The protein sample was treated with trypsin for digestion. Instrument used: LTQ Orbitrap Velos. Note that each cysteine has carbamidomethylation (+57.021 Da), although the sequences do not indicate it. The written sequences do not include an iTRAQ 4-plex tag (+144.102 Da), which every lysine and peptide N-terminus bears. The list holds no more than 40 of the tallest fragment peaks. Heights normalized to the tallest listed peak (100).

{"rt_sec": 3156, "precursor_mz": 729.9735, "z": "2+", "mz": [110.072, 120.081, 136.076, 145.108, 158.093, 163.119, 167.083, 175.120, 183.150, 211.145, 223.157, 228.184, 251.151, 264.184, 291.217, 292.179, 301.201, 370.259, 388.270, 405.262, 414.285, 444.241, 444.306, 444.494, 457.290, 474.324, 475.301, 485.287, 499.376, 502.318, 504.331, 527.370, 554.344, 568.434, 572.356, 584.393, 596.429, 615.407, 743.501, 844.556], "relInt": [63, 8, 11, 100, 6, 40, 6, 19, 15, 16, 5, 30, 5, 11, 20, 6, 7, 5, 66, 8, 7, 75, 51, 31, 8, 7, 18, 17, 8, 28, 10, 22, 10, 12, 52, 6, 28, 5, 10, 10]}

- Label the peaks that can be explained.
  291.22 (y1) | 388.27 (y2) | 475.30 (y3) | 572.36 (y4) | 844.56 (y5) | 584.39 (y8++) | 292.18 (b1) | 502.32 (b3) | 615.41 (b4) | 444.31 (b5++) | 370.26 (y2-H2O) | 457.29 (y3-H2O) | 554.34 (y4-H2O) | 264.18 (a1) | 474.32 (a3) | 499.38 (int. LLK) | 596.43 (int. PLLK) | 120.08 (imm(F)) | 145.11 (cleaved tag)

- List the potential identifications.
  FPLLKPSPK
Confidence: almost certain

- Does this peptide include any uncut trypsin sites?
  No missed sites.

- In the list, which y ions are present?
  y1, y2, y3, y4, y5 and y8.

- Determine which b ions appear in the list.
  b1, b3, b4 and b5.